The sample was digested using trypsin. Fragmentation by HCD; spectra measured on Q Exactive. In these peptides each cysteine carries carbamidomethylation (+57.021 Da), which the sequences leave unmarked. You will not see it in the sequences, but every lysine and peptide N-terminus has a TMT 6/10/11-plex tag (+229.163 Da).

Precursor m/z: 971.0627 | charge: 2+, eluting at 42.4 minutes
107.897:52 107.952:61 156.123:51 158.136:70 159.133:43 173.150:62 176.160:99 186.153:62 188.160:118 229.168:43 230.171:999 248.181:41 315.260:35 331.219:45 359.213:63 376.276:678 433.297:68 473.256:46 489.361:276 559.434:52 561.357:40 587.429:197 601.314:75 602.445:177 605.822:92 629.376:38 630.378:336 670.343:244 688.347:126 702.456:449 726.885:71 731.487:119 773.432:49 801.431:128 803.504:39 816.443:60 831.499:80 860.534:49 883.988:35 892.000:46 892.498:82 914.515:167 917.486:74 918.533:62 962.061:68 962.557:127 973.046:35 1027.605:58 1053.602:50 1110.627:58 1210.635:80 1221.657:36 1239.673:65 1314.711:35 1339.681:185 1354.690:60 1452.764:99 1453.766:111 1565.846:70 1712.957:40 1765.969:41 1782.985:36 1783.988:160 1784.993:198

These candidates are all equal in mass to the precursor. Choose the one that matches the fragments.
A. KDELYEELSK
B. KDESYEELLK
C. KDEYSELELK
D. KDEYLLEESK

Candidate B.

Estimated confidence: 99%
Annotated peaks:
intact tag: 230.171
y1: 376.276
b2: 702.456
y2: 489.361
b7^2: 670.343
b1: 587.429
b7: 1339.681
y3: 602.445
prec-NH3^2: 962.557
y4: 731.487
b8 iso1: 1453.766
b8: 1452.764
b6^2: 605.822
b6: 1210.635
b3: 831.499
b8^2: 726.885
b9: 1565.846
prec-H2O^2: 962.061
y8: 1239.673
b4: 918.533
y9: 1354.690
y7: 1110.627
a1: 559.434
y5: 860.534
a3: 803.504
y8-H2O: 1221.657